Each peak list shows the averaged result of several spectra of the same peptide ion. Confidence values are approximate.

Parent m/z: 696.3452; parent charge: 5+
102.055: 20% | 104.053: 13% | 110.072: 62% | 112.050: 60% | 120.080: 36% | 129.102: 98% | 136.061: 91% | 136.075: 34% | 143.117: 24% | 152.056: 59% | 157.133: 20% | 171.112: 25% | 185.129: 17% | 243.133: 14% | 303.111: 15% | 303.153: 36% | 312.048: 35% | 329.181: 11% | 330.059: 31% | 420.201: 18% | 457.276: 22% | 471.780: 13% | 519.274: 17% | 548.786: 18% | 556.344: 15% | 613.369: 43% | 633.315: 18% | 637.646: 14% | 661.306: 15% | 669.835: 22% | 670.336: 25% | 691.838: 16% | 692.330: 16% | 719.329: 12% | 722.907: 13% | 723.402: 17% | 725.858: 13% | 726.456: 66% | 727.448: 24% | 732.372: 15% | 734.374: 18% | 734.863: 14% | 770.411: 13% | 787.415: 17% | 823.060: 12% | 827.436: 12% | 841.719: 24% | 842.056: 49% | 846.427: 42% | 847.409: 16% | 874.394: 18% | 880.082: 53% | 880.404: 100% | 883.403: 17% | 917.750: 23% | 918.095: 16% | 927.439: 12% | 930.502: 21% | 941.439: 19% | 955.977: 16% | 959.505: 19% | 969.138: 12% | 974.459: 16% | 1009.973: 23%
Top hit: KTNLVGLLDGYFHHEADVEGGQHLN(+0.98)VNVMNR
Conf.: 45%
Could also be: KTN(+0.98)LVGLLDGYFHHEADVEGGQHLNVNVMNR (30%); KTNLVGLLDGYFHHEADVEGGQ(+0.98)HLNVNVMNR (25%)
From protein: PFL-like enzyme TdcE (tdcE, P42632); Location: 687-717
Fragment assignments for the leading candidate: {"immonium E": 102.055, "immonium M": 104.053, "immonium H": 110.072, "immonium F": 120.080, "immonium Y": 136.075, "internal-TNL": 329.181, "y3": 420.201, "b4": 457.276, "y4": 519.274, "b5": 556.344, "b6": 613.369, "y5": 633.315, "b17^3": 637.646, "y12^2": 670.336, "y13-18^2": 725.858, "b7": 726.456, "b7 M+1": 727.448, "y6": 732.372, "y13^2": 734.863, "y21^3": 823.060, "y22^3": 842.056, "y7": 847.409, "y23^3": 880.404, "y24^3": 918.095, "b17^2": 955.977}

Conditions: Taxonomy: Escherichia coli. MS2 fragmentation method: HCD.